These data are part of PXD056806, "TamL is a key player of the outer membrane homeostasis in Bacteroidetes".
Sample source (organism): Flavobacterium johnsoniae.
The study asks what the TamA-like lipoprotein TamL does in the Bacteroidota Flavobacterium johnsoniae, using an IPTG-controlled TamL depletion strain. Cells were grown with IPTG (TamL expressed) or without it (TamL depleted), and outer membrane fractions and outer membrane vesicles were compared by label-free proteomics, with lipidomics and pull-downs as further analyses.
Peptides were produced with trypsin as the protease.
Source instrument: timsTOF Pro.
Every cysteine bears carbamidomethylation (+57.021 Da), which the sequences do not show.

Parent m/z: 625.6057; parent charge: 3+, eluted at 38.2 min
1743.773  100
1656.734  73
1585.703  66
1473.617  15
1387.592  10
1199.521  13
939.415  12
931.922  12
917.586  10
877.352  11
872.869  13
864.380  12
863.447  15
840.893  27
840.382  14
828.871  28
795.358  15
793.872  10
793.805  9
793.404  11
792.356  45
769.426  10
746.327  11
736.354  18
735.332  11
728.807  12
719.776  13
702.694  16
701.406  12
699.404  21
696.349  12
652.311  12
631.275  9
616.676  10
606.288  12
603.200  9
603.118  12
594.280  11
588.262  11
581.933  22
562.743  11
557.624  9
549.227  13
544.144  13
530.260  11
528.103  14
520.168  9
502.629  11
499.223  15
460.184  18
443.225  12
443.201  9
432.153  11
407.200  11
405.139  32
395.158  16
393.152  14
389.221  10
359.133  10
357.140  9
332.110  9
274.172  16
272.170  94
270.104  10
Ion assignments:
- y2, 272.170
- y6, 735.332
- y7, 863.447
- y13, 1585.703
- y14, 1656.734
- y14^2+, 828.871
- y15, 1743.773
- b4, 405.139
- b14-17^2+, 793.805
- internal IM(ox)K, 389.221
Likeliest peptide: MSADMESIM(ox)KGYQDPR, 60%; or MSADM(ox)ESIMKGYQDPR, 25%
Protein match: RagB/SusD domain protein (Fjoh_4558, A5FB66); Taxon: Flavobacterium johnsoniae; Observed mass: 1873.795 Da